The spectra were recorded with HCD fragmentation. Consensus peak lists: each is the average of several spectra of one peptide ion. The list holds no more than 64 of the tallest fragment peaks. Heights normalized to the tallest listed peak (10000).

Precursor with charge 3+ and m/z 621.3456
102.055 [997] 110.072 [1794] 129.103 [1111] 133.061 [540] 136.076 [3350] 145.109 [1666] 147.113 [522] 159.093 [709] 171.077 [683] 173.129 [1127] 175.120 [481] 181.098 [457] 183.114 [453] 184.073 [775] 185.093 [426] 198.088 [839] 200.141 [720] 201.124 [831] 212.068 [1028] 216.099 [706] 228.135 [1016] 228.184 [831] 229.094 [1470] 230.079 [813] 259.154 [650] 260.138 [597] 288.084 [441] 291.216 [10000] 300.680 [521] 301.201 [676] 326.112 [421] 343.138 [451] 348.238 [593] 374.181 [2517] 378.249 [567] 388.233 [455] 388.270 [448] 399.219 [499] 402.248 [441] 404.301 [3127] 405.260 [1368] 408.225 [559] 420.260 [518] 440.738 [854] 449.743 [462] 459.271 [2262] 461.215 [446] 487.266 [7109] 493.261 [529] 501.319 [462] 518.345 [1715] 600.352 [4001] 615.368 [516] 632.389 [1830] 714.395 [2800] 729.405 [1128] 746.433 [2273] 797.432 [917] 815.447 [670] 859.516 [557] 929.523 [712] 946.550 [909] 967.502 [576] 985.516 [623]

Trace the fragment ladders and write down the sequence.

The neutral mass is 1861.015 Da for the 3+ precursor at m/z 621.3456.

The y series is read from the C-terminus and starts from water plus a proton (19.018):
y1 291.216: +272.198 = K(+144.10)
y2 404.301: +113.085 = L/I
y3 518.345: +114.044 = N
y4 632.389: +114.044 = N
y5 746.433: +114.044 = N
y6 859.516: +113.083 = L/I
y7 946.550: +87.034 = S
From the last y ion up to MH+: 915.47 = a gap, not read here

b-ion ladder, read starting at the N-terminus, from a single proton (1.007):
b1 260.138: +259.131 = D with the terminal +144.10
b2 374.181: +114.043 = N
b3 487.266: +113.085 = L/I
b4 600.352: +113.086 = L/I
b5 714.395: +114.043 = N
b6 815.447: +101.052 = T

The complement of y 946.550 lies 101.03 from b 815.447: T

The peptide that matches is [iTRAQ4plex]-DNIINTTSLNNNIK[iTRAQ4plex], with a calculated mass of 1861.015 Da. Caveat: nothing in these steps tells L from I.

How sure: 0.99
Peak identities: {"y1+": 291.216, "b3+": 487.266, "b4+": 600.352, "y2+": 404.301, "b5+": 714.395, "b2+": 374.181, "y5+": 746.433, "a3+": 459.271, "y4+": 632.389, "y3+": 518.345, "cleaved tag": 145.109, "int. NN": 229.094, "y5-NH3+": 729.405, "int. SL-CO": 173.129, "int. NI": 228.135, "b6-H2O+": 797.432, "y7+": 946.550, "int. NT-H2O": 198.088, "int. SL": 201.124, "int. NI-CO": 200.141, "y7-NH3+": 929.523, "int. NT": 216.099, "b6+": 815.447, "b8-H2O+": 985.516, "b1+": 260.138, "y6+": 859.516, "y4-NH3+": 615.368, "y3-NH3+": 501.319, "int. SL-H2O": 183.114, "int. NNN": 343.138}